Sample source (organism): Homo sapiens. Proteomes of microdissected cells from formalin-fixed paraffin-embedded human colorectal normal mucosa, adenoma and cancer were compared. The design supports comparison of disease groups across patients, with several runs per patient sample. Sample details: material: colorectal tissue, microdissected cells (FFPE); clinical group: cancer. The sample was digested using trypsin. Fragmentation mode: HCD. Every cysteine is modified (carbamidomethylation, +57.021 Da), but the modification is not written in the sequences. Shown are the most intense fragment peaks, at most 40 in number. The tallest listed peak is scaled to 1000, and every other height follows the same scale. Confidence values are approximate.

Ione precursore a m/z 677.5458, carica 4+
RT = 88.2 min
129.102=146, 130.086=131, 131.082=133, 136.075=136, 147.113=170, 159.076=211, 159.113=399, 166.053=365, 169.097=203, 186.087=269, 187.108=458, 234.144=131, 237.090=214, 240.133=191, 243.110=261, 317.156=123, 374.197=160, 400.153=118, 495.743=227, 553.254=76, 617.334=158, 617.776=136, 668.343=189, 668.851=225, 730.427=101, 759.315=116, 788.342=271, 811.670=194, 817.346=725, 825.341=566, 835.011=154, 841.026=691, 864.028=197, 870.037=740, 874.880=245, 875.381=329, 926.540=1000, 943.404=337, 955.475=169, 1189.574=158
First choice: VSASSENFHVGENDEN[+0.9840]QDRGNWSK
Chance of being right: 80%
Also possible: VSASSENFHVGENDENQ[+0.9840]DRGNWSK [10%]; VSASSENFHVGENDENQDRGN[+0.9840]WSK [5%]
Positional isomers that this scan does not fully resolve.
Fragment matches, assuming the first:
m/z 129.102: y1-H2O
m/z 130.086: y1-NH3
m/z 131.082: internal SA-CO
m/z 147.113: y1
m/z 159.076: internal SA
m/z 159.113: a2
m/z 169.097: b2-H2O
m/z 187.108: b2
m/z 234.144: y2
m/z 240.133: b3-H2O
m/z 374.197: y6²⁺
m/z 495.743: y8²⁺
m/z 553.254: y9²⁺
m/z 617.776: y10²⁺
m/z 759.315: y19³⁺
m/z 788.342: y20³⁺
m/z 817.346: y21³⁺
m/z 825.341: y14²⁺
m/z 841.026: y22³⁺
m/z 870.037: y23³⁺
m/z 874.880: y15²⁺
m/z 875.381: y15²⁺ 13C
m/z 943.404: y16²⁺